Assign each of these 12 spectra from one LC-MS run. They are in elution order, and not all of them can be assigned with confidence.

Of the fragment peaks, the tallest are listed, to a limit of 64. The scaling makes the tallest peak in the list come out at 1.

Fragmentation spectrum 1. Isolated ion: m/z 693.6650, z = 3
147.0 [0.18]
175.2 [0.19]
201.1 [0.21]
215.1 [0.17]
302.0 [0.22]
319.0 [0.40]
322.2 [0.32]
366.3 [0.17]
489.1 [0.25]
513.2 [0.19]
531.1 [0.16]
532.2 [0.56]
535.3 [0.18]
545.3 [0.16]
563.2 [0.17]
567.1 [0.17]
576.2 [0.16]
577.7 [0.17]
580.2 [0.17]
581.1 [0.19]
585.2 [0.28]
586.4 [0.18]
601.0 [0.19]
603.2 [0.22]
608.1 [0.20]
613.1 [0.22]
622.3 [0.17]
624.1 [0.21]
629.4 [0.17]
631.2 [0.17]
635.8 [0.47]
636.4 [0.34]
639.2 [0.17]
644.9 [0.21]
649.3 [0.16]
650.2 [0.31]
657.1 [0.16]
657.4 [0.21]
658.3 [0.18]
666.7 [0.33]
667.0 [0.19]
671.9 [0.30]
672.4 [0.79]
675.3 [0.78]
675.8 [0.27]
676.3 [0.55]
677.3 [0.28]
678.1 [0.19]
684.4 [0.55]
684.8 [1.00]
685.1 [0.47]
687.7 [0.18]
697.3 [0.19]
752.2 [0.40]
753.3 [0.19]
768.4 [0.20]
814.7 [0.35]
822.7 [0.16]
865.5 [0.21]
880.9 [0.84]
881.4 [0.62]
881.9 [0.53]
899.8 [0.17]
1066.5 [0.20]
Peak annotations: y1 (175.2), b3-17 (302.0), b3 (319.0), y4 (532.2), b14(2+) (608.1), precursor-18(3+) (687.7), y6 (752.2), y6 13C (753.3), y16(2+) or b7-17 (768.4), b18(2+) (822.7), y7 (865.5), y18(2+) (880.9), y10 (1066.5)
Best match: GNM(+15.99)PQR(+28.03)GGGGGSGGIGYPYPR
Probability correct: 0.80

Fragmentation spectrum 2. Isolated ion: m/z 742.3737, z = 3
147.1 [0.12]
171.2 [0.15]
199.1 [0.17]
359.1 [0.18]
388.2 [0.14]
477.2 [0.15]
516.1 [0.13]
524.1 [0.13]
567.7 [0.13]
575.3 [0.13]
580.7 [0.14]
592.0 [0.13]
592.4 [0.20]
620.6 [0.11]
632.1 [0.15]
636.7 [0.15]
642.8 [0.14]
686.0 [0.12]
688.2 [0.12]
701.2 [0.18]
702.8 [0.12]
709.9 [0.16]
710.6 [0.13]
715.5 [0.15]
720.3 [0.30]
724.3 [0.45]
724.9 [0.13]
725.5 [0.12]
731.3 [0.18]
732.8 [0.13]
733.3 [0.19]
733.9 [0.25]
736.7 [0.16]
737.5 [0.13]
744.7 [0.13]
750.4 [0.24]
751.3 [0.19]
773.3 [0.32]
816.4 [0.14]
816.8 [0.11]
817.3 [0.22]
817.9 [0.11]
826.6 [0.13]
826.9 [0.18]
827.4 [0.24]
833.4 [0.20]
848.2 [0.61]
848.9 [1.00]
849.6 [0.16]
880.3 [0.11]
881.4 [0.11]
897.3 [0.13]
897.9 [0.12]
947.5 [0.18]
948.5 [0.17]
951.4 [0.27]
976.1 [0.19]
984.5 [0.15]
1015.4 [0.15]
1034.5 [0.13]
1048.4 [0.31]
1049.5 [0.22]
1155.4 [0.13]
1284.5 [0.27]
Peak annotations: nothing assigned
Best match: unassigned

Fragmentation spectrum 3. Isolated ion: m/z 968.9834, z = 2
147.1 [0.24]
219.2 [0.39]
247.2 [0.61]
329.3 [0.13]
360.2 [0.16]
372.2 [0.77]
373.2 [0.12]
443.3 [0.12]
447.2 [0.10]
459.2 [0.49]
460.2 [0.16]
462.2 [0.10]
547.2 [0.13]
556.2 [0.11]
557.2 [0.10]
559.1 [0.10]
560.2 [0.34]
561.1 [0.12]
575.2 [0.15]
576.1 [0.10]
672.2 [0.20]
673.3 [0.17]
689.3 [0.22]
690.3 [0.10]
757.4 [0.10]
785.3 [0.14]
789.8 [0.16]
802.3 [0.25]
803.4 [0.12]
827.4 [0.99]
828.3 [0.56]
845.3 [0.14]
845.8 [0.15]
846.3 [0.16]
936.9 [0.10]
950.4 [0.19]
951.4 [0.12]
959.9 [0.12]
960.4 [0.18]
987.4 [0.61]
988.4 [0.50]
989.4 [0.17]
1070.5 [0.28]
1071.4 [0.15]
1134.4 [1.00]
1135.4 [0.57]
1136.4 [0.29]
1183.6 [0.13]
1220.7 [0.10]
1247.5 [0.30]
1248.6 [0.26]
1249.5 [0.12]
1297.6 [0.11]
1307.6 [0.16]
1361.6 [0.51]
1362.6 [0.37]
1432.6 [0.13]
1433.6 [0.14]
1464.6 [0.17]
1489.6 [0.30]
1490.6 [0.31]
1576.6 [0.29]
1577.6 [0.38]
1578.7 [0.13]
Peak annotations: y1 (147.1), a2 (219.2), b2 (247.2), b3 (360.2), y4 (372.2), y4 13C (373.2), b4 (447.2), y5 (459.2), y5 13C (460.2), a6 (547.2), y6 (560.2), y6 13C (561.1), b6 (575.2), b7-18 (672.2), b7 (690.3), b8-18 (785.3), y16(2+) (789.8), b8 (803.4), y9 (827.4), y9 13C (828.3), y17(2+) (845.8), b9 (950.4), b9 13C (951.4), precursor-18(2+) (959.9), y10 (987.4), y11 (1134.4), y11 13C (1135.4), y12 or b12-17 (1247.5), y13 (1362.6), y14 (1433.6), y15 (1490.6), y16 (1577.6), y16 13C (1578.7)
Best match: FVLSGAN(+0.98)IM(+15.99)C(+57.02)PGLTSPGAK
Probability correct: 0.85
Alternatives: FVLSGANIM(+15.99)C(+57.02)PGLTSPGAK isolated at M+1 - 0.10

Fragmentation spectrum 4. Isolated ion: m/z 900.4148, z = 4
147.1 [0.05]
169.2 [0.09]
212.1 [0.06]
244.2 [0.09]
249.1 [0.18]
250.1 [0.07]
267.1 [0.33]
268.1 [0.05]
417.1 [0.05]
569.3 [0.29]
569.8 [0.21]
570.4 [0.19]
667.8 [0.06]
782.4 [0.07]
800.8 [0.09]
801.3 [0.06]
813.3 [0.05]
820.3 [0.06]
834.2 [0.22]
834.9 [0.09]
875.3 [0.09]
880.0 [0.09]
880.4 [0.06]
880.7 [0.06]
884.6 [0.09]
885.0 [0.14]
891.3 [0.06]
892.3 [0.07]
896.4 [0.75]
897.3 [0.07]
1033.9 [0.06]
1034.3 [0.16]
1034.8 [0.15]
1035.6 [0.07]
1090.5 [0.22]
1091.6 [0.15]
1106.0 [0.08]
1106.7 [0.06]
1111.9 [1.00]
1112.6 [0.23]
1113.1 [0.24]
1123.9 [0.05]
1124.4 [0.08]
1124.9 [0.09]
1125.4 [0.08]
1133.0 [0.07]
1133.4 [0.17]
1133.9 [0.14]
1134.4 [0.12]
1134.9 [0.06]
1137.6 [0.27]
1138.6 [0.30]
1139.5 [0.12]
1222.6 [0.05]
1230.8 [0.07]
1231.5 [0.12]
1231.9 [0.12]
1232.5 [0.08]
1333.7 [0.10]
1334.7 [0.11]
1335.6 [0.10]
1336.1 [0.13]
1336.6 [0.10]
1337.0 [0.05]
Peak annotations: nothing assigned
Best match: unknown

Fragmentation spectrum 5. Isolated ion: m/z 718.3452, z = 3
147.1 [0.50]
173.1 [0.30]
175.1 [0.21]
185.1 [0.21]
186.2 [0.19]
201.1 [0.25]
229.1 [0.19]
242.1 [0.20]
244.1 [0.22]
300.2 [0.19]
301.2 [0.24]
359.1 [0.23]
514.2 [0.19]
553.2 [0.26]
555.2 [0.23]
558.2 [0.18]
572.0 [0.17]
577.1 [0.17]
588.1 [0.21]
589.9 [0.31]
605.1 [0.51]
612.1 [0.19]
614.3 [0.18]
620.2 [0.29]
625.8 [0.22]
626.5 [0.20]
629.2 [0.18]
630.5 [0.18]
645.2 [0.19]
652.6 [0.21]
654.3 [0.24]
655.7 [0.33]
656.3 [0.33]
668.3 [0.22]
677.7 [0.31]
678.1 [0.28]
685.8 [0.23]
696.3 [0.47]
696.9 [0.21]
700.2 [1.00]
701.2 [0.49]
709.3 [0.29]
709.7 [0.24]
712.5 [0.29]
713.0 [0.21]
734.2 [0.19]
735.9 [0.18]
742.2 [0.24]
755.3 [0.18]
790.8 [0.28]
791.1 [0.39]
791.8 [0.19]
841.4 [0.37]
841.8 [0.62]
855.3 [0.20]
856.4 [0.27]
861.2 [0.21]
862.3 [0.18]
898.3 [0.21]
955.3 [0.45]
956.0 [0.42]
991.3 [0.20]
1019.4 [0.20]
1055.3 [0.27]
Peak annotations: b2 (173.1), y1 (175.1), y2-17 (229.1), b3 (244.1), b4 (359.1), b6-18 or y4-17 (555.2), y11(2+) (620.2), b7-18 (668.3), y12(2+) (677.7), precursor-18(3+) (712.5), y13(2+) (734.2), y14(2+) (791.1), y15(2+) (841.8), y7 (861.2), y16(2+) (898.3), y17(2+) (955.3), y18(2+) (991.3), y19(2+) (1019.4), y9 (1055.3)
Best match: N(+0.98)GADLTLLDALGHDSSYYAR
Probability correct: 0.98

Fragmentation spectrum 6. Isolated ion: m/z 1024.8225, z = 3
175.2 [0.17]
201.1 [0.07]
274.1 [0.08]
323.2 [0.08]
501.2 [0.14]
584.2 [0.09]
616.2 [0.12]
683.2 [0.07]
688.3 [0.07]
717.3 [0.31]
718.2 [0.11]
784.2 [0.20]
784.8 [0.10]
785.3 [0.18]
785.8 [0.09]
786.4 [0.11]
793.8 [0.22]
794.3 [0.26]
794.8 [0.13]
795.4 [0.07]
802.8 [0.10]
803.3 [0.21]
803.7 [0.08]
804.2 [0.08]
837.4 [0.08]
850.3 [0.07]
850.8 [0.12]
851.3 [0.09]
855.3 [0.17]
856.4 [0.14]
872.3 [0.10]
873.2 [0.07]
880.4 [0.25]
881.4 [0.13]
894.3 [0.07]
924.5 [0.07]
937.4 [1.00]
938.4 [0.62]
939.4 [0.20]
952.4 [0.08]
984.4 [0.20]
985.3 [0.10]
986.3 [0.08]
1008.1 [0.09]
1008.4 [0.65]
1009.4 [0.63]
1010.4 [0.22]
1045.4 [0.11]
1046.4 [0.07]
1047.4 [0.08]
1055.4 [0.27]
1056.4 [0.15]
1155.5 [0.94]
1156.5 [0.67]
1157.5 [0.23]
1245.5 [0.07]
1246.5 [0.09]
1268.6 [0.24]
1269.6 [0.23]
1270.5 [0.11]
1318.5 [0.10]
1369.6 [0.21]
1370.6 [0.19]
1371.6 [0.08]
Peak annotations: y1 (175.2), b2 (201.1), y2 (274.1), y4 (501.2), y5 (616.2), b6 (683.2), y6 (717.3), y6 13C (718.2), b7 (784.2), y7 (880.4), y7 13C (881.4), y8 (937.4), y8 13C (938.4), b9 (984.4), b9 13C (985.3), y9 (1008.4), y19(2+) (1045.4), b10 (1055.4), b10 13C (1056.4), y10 (1155.5), y10 13C (1156.5), b11 (1245.5), y11 (1268.6), y11 13C (1269.6), y12 (1369.6), y12 13C (1370.6)
Best match: AEPPQC(+57.02)TSLAW(+3.99)SADGQTLFAGYTDNLVR
Probability correct: 0.80

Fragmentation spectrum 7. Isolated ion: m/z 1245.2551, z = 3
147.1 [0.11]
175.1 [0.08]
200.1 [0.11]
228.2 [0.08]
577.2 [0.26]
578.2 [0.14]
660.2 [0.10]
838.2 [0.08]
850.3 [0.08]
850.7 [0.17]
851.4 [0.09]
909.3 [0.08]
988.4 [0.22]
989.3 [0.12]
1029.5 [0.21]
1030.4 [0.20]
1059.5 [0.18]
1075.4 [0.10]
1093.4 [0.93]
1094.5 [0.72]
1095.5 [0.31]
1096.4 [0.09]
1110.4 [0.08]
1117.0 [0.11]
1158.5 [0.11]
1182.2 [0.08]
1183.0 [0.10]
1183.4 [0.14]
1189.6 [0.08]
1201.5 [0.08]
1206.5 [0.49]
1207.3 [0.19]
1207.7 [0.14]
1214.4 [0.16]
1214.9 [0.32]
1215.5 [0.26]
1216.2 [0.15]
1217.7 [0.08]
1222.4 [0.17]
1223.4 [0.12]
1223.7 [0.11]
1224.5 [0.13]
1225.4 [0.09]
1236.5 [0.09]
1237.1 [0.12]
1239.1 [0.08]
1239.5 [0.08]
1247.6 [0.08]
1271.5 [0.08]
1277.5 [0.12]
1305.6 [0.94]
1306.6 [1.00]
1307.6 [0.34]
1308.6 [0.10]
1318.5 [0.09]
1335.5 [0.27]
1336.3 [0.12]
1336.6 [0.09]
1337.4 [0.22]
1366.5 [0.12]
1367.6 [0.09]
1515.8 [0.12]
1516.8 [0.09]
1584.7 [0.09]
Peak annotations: y1 (147.1), y4 (577.2), y6 (838.2), y7 (909.3), b9 (988.4), b9 13C (989.3), b10 (1059.5), y9-18 (1075.4), y9 (1093.4), y9 13C (1094.5), y19(2+) (1110.4), b11 (1206.5), y21(2+) (1214.9), y10 (1222.4), y10 13C (1223.4), precursor-18(3+) (1239.5), b23-18(2+) (1247.6), b12 (1305.6), y11-17 (1318.5), y11 (1335.5), b14 (1515.8), b14 13C (1516.8), b15-18 (1584.7)
Best match: KIGYNPDTVAFVPISGWNGDNMLEPSANM(+15.99)PWFK, carrying a sodium ion in place of a proton (+21.982 Da) at an undetermined site
Probability correct: 0.40

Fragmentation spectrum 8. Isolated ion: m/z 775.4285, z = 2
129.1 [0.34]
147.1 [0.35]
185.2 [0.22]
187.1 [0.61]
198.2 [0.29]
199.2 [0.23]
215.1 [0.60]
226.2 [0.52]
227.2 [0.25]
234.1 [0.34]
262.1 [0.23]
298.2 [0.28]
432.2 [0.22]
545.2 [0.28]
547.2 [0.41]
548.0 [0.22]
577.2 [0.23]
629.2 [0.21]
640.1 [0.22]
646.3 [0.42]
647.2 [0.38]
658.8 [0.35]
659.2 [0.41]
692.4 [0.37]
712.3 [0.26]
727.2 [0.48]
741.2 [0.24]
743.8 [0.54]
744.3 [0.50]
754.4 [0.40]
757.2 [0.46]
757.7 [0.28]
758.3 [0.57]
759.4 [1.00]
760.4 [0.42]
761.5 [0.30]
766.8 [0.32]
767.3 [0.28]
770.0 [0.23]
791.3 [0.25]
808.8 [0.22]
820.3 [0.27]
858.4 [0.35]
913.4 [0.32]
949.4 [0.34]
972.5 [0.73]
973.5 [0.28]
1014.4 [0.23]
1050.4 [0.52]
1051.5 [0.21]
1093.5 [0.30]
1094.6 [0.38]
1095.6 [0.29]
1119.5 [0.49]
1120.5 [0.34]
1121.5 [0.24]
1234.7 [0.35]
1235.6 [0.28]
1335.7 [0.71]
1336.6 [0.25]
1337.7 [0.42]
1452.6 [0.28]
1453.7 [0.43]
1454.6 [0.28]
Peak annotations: y1-18 (129.1), y1 (147.1), a2 (187.1), b2 (215.1), y2 (234.1), b3-18 (298.2), y5 (547.2), y6-17 (629.2), y6 (646.3), b6 (692.4), y7 (759.4), y7 13C (760.4), precursor-18(2+) (766.8), precursor-17(2+) (767.3), b7 (791.3), y8 (858.4), y9 (972.5), y9 13C (973.5), y10 (1119.5), y10 13C (1120.5), y11 (1234.7), y11 13C (1235.6), y12 (1335.7), y12 13C (1336.6)
Best match: LTTDFNVIVQ(+0.98)ALSK
Probability correct: 0.95

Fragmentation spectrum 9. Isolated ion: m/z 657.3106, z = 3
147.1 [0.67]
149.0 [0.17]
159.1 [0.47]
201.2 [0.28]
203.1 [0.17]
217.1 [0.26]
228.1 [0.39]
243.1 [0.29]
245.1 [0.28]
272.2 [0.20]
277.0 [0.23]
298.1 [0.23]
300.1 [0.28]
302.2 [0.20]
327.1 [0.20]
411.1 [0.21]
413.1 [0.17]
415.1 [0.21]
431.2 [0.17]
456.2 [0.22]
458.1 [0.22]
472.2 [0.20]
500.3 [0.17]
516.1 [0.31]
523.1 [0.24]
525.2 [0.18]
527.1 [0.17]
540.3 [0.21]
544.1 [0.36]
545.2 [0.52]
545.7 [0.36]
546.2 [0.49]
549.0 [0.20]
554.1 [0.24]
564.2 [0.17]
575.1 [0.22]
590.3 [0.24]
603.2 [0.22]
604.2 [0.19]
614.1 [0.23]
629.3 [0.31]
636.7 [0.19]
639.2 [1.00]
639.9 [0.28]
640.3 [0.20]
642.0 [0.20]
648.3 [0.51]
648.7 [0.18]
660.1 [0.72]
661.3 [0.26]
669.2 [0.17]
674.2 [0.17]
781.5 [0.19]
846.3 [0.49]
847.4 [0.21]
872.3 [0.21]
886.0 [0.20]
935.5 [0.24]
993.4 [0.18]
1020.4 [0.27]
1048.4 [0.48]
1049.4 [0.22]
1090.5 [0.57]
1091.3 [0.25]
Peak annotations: imm(W) (159.1), y3(2+) (201.2), b2 (228.1), y2 (272.2), b3 (327.1), b4 (456.2), y4 (458.1), y5 (545.2), y9(2+) (545.7), b5 (603.2), y6 (660.1), y6 13C (661.3), y7 (846.3), y7 13C (847.4), y15(2+) (935.5), y8 (993.4), y9 (1090.5), y9 13C (1091.3)
Best match: VQVEFFEPFWDSGEPR isolated at M+1
Probability correct: 0.99

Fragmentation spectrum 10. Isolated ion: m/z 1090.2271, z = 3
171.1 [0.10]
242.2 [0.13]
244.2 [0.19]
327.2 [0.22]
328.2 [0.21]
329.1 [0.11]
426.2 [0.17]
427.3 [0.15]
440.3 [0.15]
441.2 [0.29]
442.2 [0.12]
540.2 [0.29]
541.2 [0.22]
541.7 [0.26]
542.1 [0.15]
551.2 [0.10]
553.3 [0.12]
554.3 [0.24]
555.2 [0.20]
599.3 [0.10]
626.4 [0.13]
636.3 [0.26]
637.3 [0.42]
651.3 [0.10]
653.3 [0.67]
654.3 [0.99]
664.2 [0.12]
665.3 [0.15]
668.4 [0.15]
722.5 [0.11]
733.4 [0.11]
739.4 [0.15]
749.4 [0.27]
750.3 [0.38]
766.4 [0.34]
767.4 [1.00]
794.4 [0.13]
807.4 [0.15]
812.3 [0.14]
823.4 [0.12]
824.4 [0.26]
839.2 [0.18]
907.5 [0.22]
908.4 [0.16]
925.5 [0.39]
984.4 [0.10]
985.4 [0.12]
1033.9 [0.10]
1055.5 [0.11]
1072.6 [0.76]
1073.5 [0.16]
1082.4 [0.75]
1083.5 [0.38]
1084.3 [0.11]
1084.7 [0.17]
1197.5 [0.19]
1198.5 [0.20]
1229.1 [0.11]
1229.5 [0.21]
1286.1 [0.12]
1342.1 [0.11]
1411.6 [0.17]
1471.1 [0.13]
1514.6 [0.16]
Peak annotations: b2 (171.1), b3 (242.2), y2 (244.2), b6-18 (553.3), y10(2+) (599.3), b8-18 (794.4), b8 (812.3), y8 (985.4), y9 (1082.4), y9 13C (1083.5), y10 (1197.5), y20(2+) (1229.1), y12 (1411.6)
Best match: GLASLEQLYLHFNQIETLDPESFQHLPK isolated at M+1
Probability correct: 0.50
Alternatives: GLASLEQLYLHFN(+0.98)QIETLDPESFQHLPK - 0.25; GLASLEQLYLHFNQ(+0.98)IETLDPESFQHLPK - 0.10

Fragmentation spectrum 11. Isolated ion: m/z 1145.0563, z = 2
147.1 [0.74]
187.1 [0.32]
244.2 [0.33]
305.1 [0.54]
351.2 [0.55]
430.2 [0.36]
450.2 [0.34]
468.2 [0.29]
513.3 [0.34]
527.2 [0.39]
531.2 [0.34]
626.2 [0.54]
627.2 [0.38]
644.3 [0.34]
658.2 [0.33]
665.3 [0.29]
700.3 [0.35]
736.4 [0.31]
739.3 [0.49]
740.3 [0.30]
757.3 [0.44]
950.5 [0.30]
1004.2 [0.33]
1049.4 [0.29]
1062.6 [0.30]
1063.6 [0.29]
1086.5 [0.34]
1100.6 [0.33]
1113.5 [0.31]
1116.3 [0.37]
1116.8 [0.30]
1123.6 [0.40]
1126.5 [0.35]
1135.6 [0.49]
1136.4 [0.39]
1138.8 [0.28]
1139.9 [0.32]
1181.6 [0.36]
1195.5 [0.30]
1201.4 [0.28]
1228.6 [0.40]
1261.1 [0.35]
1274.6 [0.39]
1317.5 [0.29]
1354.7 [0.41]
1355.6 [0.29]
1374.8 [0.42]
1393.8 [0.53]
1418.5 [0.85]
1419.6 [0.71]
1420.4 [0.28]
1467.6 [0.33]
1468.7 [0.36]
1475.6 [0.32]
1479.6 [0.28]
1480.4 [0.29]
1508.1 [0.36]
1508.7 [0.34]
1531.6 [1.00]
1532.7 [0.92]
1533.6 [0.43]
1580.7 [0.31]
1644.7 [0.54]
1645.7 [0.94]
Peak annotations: y1 (147.1), y3 (351.2), b5 (430.2), y4 (450.2), b6 (531.2), b7-18 (626.2), b7 (644.3), b8-18 (739.3), b8-18 13C (740.3), b8 (757.3), precursor-18(2+) (1135.6), b12 (1201.4), y12 (1418.5), y12 13C (1419.6), y13 (1531.6), y13 13C (1532.7), y14 (1644.7)
Best match: GSADVTIIISDEDFM(+15.99)EVVFGK isolated at M+1
Probability correct: 0.99

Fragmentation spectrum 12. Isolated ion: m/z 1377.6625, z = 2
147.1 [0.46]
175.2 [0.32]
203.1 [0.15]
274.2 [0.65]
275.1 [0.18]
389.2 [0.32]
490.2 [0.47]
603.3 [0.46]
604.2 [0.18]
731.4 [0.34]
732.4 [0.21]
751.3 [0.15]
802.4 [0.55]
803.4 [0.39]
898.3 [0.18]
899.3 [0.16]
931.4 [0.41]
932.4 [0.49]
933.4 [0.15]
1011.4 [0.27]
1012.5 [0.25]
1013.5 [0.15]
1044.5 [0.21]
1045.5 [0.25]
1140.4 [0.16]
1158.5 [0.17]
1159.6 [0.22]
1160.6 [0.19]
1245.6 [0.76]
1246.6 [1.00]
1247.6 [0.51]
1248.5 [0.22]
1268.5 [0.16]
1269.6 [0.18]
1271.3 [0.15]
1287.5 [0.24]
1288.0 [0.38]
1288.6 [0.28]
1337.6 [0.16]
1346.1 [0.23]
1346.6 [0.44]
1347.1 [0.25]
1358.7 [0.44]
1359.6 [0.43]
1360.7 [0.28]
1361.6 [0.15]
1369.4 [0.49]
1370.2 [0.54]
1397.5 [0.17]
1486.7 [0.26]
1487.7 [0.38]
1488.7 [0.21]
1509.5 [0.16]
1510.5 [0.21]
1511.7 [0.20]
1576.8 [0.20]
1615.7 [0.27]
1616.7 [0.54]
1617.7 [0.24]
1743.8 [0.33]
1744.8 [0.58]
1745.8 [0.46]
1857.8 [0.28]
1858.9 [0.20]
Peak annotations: y1 (175.2), y2 (274.2), y3 (389.2), y4 (490.2), y5 (603.3), y6 (731.4), y6 13C (732.4), b6 (751.3), y7 (802.4), b7 (898.3), y8 (931.4), b8 (1011.4), y9 (1044.5), y10 (1158.5), y11 (1245.6), b10 (1268.5), y12 (1358.7), y12 13C (1359.6), y13 (1486.7), y14 (1615.7), y15 (1743.8)
Best match: YC(+57.02)GQLQ(+0.98)M(+15.99)IQEQISNLEAQITDVR
Probability correct: 0.75
Alternatives: YC(+57.02)GQ(+0.98)LQM(+15.99)IQEQISNLEAQITDVR - 0.20

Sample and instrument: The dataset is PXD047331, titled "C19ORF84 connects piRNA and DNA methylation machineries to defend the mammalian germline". The sample under study is from Mus musculus. Proteolysis: trypsin. Recorded with HCD fragmentation (instrument: Orbitrap Fusion Lumos). Fragments were measured at unit resolution, so match them within 0.5 m/z.